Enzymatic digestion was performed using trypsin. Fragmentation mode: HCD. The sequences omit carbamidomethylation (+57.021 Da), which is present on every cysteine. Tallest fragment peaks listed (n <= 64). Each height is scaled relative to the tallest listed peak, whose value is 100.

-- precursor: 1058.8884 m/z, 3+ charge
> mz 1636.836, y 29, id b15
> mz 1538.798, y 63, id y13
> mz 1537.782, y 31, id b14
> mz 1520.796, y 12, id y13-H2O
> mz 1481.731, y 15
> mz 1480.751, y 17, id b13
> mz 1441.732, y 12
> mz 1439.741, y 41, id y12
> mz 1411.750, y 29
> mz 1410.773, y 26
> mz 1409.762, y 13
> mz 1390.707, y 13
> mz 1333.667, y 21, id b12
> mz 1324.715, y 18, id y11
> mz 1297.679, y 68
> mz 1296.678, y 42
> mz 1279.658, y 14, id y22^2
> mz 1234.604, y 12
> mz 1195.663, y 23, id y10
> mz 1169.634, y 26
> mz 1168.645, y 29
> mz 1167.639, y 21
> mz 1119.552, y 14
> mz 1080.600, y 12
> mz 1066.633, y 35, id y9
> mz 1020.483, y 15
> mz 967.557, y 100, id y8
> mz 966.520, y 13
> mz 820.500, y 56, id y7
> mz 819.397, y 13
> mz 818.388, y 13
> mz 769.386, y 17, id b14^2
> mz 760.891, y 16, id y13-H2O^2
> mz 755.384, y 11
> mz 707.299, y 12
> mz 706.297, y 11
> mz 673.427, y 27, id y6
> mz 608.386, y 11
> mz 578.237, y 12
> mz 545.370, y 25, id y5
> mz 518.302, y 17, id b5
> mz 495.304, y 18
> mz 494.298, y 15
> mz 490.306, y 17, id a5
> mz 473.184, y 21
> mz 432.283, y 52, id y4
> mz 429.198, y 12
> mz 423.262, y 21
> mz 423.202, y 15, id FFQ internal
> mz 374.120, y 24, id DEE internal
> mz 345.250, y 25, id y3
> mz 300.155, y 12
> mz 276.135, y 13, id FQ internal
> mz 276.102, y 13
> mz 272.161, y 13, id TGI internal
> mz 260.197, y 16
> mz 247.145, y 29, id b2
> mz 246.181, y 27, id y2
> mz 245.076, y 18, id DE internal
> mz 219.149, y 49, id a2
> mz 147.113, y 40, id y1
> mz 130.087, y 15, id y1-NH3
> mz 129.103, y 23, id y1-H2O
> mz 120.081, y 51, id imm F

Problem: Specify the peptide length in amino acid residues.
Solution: The peptide is 28 residues long.

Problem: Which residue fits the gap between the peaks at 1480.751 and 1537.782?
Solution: Gap of 57.031 observed, consistent with residue mass 57.021 for glycine (G).

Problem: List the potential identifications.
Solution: VFTGIVTSLHDYFGVVDEEVFFQLSVVK
Confidence in the match: very high

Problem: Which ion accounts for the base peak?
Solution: That peak, m/z 967.557, is y8: the last 8 residues (FFQLSVVK), charge 1+.

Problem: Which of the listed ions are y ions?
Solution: y1, y2, y3, y4, y5, y6, y7, y8, y9, y10, y11, y12, y13 and y22.

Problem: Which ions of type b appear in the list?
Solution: b2, b5, b12, b13, b14 and b15.